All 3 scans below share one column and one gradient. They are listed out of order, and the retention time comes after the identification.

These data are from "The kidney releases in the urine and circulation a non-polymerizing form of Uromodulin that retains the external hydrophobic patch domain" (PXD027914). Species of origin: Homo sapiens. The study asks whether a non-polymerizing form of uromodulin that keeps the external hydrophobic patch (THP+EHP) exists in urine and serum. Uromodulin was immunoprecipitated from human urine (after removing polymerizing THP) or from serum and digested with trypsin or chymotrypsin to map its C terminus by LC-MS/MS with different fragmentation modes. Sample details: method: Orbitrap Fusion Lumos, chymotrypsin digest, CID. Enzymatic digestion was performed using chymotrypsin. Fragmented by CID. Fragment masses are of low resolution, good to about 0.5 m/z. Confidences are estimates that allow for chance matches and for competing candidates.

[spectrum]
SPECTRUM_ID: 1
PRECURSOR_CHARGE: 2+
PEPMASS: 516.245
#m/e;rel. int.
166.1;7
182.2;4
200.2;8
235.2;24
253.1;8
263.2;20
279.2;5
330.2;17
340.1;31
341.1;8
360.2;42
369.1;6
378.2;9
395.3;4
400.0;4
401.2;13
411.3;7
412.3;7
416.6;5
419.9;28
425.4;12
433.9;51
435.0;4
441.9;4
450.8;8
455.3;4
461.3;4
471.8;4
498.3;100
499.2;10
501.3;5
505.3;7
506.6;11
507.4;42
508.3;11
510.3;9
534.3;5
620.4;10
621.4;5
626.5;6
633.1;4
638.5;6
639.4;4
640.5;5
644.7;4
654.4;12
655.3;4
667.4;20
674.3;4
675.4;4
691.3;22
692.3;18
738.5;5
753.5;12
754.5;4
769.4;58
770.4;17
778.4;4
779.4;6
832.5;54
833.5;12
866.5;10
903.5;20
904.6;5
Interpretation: YVDGVEVHN
Match confidence: high
Close rivals: none
Annotated peaks: a2 at 235.2 | y2-NH3 at 253.1 | b2 at 263.2 | b3-H2O at 360.2 | y3 at 369.1 | b3 at 378.2 | y4 at 498.3 | y4 13C at 499.2 | p-H2O 2+ at 507.4 | b5 at 534.3 | y6 at 654.4 | y6 13C at 655.3 | y7 at 769.4 | y7 13C at 770.4
RT (min): 19.5

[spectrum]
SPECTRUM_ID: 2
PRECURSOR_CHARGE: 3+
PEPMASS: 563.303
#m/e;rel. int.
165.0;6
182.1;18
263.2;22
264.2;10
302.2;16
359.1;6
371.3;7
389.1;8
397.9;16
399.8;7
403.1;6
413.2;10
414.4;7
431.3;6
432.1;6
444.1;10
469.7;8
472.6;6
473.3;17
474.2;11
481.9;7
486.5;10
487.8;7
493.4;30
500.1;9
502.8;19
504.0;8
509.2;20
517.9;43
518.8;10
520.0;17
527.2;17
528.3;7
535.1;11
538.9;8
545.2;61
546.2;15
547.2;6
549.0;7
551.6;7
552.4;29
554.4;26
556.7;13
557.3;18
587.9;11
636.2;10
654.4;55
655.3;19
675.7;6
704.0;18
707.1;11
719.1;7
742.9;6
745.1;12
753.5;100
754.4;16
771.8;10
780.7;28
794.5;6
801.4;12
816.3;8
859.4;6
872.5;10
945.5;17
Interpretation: KC(+57.02)RVNSAAFPAPIEK
Match confidence: high
Close rivals: none
Annotated peaks: y3-H2O at 371.3 | y3 at 389.1 | b7-H2O 2+ at 399.8 | b8 2+ at 444.1 | y4 at 486.5 | b9 2+ at 517.9 | b4-NH3 at 527.2 | b4-NH3 13C at 528.3 | y5 at 557.3 | y6 at 654.4 | y6 13C at 655.3 | b13 2+ at 707.1 | y14 2+ at 780.7 | y7 at 801.4 | b7 at 816.3 | y8 at 872.5
RT (min): 22.4

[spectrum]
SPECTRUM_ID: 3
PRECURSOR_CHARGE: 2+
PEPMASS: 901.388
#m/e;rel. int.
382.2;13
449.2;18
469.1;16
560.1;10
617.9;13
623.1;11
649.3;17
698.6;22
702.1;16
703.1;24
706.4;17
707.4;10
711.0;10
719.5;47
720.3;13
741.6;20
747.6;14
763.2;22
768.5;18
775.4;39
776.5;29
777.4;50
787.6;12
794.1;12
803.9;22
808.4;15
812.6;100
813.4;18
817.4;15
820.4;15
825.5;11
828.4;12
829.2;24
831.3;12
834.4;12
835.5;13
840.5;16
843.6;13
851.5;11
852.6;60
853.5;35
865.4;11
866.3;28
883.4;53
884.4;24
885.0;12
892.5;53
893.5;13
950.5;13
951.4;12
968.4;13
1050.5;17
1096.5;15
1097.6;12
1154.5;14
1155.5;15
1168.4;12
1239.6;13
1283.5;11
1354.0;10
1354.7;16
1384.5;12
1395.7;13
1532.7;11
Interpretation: KAAFTEC(+57.02)C(+57.02)QAADKAAC(+57.02)
Match confidence: high
Close rivals: none
Annotated peaks: y4 at 449.2 | y7 at 706.4 | y7 13C at 707.4 | b7 at 808.4 | b15 2+ at 812.6 | y8-NH3 at 817.4 | y8 at 834.4 | p-H2O 2+ at 892.5 | b8-H2O at 950.5 | b8 at 968.4 | b9 at 1096.5 | b9 13C at 1097.6 | y10 at 1154.5 | y11 at 1283.5 | y12 at 1384.5
RT (min): 13.4